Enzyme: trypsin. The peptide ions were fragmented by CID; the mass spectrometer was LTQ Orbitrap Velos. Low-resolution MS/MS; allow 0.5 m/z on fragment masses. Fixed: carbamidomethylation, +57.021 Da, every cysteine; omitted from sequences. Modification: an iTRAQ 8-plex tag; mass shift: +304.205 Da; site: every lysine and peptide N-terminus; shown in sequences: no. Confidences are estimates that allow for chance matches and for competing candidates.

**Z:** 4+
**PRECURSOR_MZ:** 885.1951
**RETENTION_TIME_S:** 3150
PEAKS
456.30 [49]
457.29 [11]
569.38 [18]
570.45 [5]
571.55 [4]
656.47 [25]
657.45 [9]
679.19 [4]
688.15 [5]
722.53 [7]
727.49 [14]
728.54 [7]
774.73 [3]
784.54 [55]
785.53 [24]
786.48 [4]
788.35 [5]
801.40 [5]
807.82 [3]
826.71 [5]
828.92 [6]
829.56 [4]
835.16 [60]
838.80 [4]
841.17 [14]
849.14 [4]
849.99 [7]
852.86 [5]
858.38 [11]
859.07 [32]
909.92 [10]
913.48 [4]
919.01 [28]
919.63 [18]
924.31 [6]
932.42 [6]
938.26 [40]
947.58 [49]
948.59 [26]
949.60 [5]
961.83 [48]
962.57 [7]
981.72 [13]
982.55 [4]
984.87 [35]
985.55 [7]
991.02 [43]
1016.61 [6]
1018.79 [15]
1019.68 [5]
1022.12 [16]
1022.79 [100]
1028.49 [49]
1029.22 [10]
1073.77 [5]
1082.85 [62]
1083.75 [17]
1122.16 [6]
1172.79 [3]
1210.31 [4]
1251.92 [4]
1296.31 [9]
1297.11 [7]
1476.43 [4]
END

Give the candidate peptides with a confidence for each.
LRETEAHVCFEGLDSDPTGTAYGASIPLAR [very high, 99%]

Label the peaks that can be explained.
y4 456.30 | y4 iso1 457.29 | y5 569.38 | y5 iso1 570.45 | y6 656.47 | y6 iso1 657.45 | y7 727.49 | y7 iso1 728.54 | y8 784.54 | y8 iso1 785.53 | b20³⁺ 841.17 | b22³⁺ 919.01 | b23³⁺ 938.26 | y9 947.58 | y9 iso1 948.59 | b24³⁺ 961.83 | b14²⁺ 981.72 | y10 1018.79 | y10 iso1 1019.68 | b26³⁺ 1028.49 | b16²⁺ 1082.85 | b19²⁺ 1210.31 | b21²⁺ 1296.31

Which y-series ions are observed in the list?
y4, y5, y6, y7, y8, y9 and y10.

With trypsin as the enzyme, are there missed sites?
The enzyme failed to cut after R2, giving a count of 1.